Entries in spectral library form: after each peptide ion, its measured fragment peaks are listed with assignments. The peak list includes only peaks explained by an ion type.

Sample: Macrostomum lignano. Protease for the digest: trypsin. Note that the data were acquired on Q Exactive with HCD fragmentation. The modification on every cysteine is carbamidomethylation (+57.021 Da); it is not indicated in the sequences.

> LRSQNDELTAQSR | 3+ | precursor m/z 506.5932
101.07 47.1 (Imm-Q) | 102.06 27.9 (Imm-E) | 158.09 16.9 (y1-NH3)
175.12 54.5 (y1) | 245.12 10.5 (y2-NH3) | 253.17 23.0 (b2-NH3)
262.15 17.9 (y2) | 270.19 15.4 (b2) | 300.17 12.2 (b5^2)
373.18 12.9 (y3-NH3) | 390.21 42.0 (y3) | 461.25 72.6 (y4)
485.28 20.5 (b4) | 562.30 100.0 (y5) | 599.32 16.1 (b5)
675.38 31.3 (y6) | 714.36 53.7 (b6) | 815.40 19.3 (a7)
843.39 37.1 (b7)
Estimated probability: 0.99

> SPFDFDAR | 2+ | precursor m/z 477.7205
120.08 69.3 (Imm-F) | 157.10 53.5 (a2) | 158.09 7.5 (y1-NH3)
175.12 26.4 (y1) | 185.09 24.7 (b2) | 217.13 23.4 (internal-PF-CO)
229.13 5.1 (y2-NH3) | 235.11 6.8 (internal-FD-CO) | 245.13 6.7 (internal-PF)
246.16 100.0 (y2) | 263.10 8.1 (internal-FD) | 314.15 4.7 (b3-H2O)
360.16 8.0 (internal-PFD) | 361.18 5.1 (y3) | 434.20 10.0 (y7^2)
508.25 26.1 (y4) | 623.28 42.2 (y5) | 770.35 48.6 (y6)
Estimated probability: 0.99

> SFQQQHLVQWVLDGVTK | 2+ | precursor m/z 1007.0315
101.07 34.8 (Imm-Q) | 110.07 46.7 (Imm-H) | 120.08 80.6 (Imm-F)
129.10 89.0 (y1-H2O) | 130.09 33.8 (y1-NH3) | 147.11 51.7 (y1)
159.09 100.0 (Imm-W) | 173.13 14.7 (internal-VT-CO) | 201.12 21.1 (internal-VT)
207.11 41.6 (a2) | 228.13 12.5 (internal-VQ) | 230.15 24.6 (y2-H2O)
235.11 15.0 (b2) | 248.16 76.7 (y2) | 251.15 8.5 (internal-HL)
257.12 21.5 (internal-QQ) | 276.13 8.6 (internal-FQ) | 286.14 14.1 (internal-LDG)
363.17 14.6 (b3) | 404.25 70.0 (y4) | 474.20 13.8 (b4-NH3)
491.23 9.0 (b4) | 519.28 20.0 (y5) | 632.36 21.2 (y6)
728.35 8.8 (a6) | 756.34 22.5 (b6) | 869.43 21.3 (b7)
917.51 9.1 (y8) | 968.49 20.0 (b8) | 1096.55 9.7 (b9)
Estimated probability: 0.99

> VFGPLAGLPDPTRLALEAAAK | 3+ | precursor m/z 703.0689
120.08 100.0 (Imm-F) | 127.09 33.7 (internal-GP-CO) | 129.10 36.8 (y1-H2O)
130.09 18.3 (y1-NH3) | 147.11 27.9 (y1) | 155.08 34.0 (internal-GP)
183.15 33.6 (internal-PL-CO) | 200.14 14.8 (y2-H2O) | 201.12 4.9 (y2-NH3)
211.14 13.3 (internal-PL) | 213.09 9.1 (internal-PD) | 218.15 28.8 (y2)
219.15 58.3 (a2) | 242.15 7.4 (internal-LAG) | 247.14 14.7 (b2)
268.17 16.7 (internal-GPL) | 282.18 7.3 (internal-PLA) | 289.19 14.3 (y3)
302.15 5.3 (internal-FGP) | 304.17 6.8 (b3) | 339.20 15.9 (internal-GPLA)
360.22 15.0 (y4) | 489.26 4.0 (y5) | 570.84 40.9 (y11^2)
602.35 4.4 (y6) | 676.88 27.9 (y13^2) | 761.93 22.2 (y15^2)
797.45 24.0 (y16^2) | 854.00 7.3 (y17^2) | 931.03 6.8 (y19^2)
931.53 9.7 (y19^2 13C) | 1140.68 5.8 (y11) | 1352.76 4.9 (y13)
Estimated probability: 0.99

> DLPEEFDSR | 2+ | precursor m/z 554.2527
102.06 6.9 (Imm-E) | 120.08 19.1 (Imm-F) | 158.09 6.6 (y1-NH3)
175.12 19.6 (y1) | 199.11 40.5 (internal-PE-CO) | 201.12 93.1 (a2)
211.14 4.8 (internal-LP) | 227.10 36.4 (internal-PE) | 229.12 8.6 (b2)
245.12 4.4 (y2-NH3) | 262.15 100.0 (y2) | 356.15 15.1 (internal-PEE)
377.18 6.9 (y3) | 431.19 5.5 (y7-H2O^2) | 440.20 48.2 (y7^2)
524.25 17.6 (y4) | 618.24 12.0 (internal-PEEFD) | 635.28 4.8 (y5-H2O)
653.29 54.3 (y5) | 764.32 7.7 (y6-H2O) | 782.33 49.6 (y6)
879.39 50.3 (y7)
Estimated probability: 0.99

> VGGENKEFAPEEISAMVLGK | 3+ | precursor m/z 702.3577
102.06 15.0 (Imm-E) | 104.05 14.4 (Imm-M) | 120.08 100.0 (Imm-F)
129.10 63.1 (a2) | 130.09 15.4 (y1-NH3) | 147.11 19.3 (y1)
157.10 12.4 (b2) | 186.12 10.8 (a3) | 187.11 11.4 (y2-NH3)
204.13 50.2 (y2) | 270.18 27.8 (internal-VLG) | 290.12 13.2 (internal-SAM)
302.15 23.9 (internal-AMV) | 317.22 43.9 (y3) | 356.15 59.0 (internal-PEE)
389.19 18.0 (internal-SAMV) | 401.22 10.6 (internal-MVLG) | 415.24 23.0 (internal-AMVL)
416.29 20.7 (y4) | 469.23 9.7 (internal-PEEI) | 547.33 11.9 (y5)
587.31 12.5 (y11^2) | 618.37 12.7 (y6) | 705.40 38.5 (y7)
818.48 13.1 (y8) | 932.45 22.9 (b9) | 947.52 8.6 (y9)
Estimated probability: 0.99